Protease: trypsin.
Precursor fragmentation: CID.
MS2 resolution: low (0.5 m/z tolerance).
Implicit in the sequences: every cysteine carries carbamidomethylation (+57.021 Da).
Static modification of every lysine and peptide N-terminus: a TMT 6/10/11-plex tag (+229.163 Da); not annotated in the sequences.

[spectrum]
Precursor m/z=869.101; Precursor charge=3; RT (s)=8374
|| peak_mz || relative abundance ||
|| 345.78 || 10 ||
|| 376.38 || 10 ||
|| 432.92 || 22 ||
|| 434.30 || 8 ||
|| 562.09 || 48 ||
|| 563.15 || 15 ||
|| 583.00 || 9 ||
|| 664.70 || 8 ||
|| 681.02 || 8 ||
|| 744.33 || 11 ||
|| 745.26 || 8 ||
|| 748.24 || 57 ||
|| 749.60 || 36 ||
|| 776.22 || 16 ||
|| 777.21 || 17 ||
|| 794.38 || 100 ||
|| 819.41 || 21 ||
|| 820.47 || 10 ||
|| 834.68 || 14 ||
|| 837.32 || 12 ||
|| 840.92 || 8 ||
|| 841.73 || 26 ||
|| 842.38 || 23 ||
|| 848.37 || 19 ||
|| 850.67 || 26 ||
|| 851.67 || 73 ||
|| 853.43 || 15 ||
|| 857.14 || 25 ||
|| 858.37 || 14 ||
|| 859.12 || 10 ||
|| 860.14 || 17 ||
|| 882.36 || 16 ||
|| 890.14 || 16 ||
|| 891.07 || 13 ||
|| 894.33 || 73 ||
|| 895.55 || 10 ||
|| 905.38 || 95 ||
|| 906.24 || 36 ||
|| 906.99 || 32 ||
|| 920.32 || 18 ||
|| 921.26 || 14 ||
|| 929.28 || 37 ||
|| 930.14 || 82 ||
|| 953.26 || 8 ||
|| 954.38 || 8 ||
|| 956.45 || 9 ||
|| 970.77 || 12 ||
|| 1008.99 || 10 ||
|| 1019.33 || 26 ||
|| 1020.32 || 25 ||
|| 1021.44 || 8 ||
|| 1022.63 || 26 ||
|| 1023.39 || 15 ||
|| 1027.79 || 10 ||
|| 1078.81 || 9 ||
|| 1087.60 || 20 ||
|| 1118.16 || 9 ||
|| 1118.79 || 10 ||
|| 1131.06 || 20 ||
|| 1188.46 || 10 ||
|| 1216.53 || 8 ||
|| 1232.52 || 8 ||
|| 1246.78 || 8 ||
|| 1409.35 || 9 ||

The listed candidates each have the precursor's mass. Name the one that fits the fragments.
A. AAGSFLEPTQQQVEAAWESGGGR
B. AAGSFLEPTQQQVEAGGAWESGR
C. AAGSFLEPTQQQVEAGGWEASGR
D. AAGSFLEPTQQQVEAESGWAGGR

The answer is A. Matched fragment ions of the b and y series: 12 for A, 8 for B, 8 for C and 9 for D.

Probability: 99%
What each peak is:
562.09 y6
748.24 y7
819.41 y8
1019.33 y10
850.67 y16++
776.22 b6
905.38 b7
744.33 b12++
794.38 b13++
894.33 b15++
929.28 b16++
1022.63 b17++
1216.53 b22++
563.15 y6 13C
820.47 y8 13C
906.24 b7 13C